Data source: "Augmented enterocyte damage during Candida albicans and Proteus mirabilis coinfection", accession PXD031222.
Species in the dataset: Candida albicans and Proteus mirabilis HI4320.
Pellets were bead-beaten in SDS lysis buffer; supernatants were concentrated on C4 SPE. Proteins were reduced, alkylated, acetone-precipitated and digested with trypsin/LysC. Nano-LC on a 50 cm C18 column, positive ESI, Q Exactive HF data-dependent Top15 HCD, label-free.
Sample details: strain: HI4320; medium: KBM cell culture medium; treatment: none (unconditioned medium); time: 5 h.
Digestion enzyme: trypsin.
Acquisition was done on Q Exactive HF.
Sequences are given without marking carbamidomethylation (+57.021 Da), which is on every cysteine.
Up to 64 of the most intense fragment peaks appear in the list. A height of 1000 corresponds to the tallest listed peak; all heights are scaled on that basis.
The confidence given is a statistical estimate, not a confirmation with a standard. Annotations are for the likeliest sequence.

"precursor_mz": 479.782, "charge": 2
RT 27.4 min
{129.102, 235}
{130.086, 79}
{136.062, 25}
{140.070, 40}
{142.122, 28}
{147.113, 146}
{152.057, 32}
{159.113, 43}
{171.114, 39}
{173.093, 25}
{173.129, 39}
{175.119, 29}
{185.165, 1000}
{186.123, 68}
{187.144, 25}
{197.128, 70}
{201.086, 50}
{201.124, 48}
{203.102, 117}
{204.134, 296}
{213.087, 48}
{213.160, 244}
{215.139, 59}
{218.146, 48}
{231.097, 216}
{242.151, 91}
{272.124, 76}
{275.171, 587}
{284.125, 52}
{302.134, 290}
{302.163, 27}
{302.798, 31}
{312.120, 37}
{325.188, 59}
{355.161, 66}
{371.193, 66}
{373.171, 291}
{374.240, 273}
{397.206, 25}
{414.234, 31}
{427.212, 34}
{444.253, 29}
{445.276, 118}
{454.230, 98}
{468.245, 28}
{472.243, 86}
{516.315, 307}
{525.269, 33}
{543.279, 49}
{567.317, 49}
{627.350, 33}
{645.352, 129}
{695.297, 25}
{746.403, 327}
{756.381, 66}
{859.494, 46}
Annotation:
y1: 147.113
y2: 204.134
y3: 275.171
y4: 374.240
y5: 445.276
y6: 516.315
y7: 645.352
y8: 746.403
y9: 859.494
b2: 213.160
y1-H2O: 129.102
y1-NH3: 130.086
y2-H2O: 186.123
y7-H2O: 627.350
b6-H2O: 567.317
a2: 185.165
int(AV): 171.114
int(EA-CO): 173.093
int(LT-CO): 187.144
int(LT-H2O): 197.128
int(EA): 201.086
int(TE-CO): 203.102
int(TE-H2O): 213.087
int(LT): 215.139
int(TE): 231.097
int(AAV): 242.151
int(EAA): 272.124
int(TEA-H2O): 284.125
int(TEA): 302.134
int(EAAV): 371.193
int(TEAA): 373.171
ID: VLTEAAVAGK
ID confidence: 99%
Alternative assignments: none found
Intensity explained: 84%
Bonds covered: 9 of 9
Protein match: DNA-directed RNA polymerase subunit beta' (rpoC, B4EYU8)
Residues: 1331-1340
Stretches of unproven order: none